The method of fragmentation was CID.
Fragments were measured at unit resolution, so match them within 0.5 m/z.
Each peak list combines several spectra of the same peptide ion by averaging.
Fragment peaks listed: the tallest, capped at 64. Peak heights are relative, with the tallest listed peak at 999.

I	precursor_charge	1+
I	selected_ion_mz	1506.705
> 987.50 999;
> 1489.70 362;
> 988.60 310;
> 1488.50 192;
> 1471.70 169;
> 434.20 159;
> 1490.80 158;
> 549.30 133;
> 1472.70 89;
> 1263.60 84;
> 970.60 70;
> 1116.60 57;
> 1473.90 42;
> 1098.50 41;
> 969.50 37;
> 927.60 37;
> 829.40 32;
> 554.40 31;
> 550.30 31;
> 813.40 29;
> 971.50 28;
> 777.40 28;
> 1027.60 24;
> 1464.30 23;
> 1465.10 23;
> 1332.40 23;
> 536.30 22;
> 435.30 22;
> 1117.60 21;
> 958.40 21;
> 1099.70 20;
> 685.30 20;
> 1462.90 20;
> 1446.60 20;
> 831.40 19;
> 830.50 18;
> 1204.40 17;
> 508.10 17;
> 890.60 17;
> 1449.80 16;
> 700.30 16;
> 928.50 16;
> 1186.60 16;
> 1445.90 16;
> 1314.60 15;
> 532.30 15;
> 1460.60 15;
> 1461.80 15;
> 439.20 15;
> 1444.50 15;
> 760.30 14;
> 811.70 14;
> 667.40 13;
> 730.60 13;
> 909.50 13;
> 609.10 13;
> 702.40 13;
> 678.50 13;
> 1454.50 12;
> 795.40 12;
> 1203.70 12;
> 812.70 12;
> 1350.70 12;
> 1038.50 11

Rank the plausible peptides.
GWFEPLVEDMQR
Certainty: confident, 99%

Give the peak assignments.
- y8, 987.50
- p-NH3, 1489.70
- y8 isotope, 988.60
- y3, 434.20
- y4, 549.30
- y10, 1263.60
- y9, 1116.60
- b7, 829.40
- y4 isotope, 550.30
- y6, 777.40
- y3 isotope, 435.30
- y9 isotope, 1117.60
- b7 isotope, 830.50

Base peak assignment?
m/z 987.50 is due to y8, that is, the last 8 residues (PLVEDMQR), charge 1+.

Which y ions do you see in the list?
y3, y4, y6, y8, y9 and y10.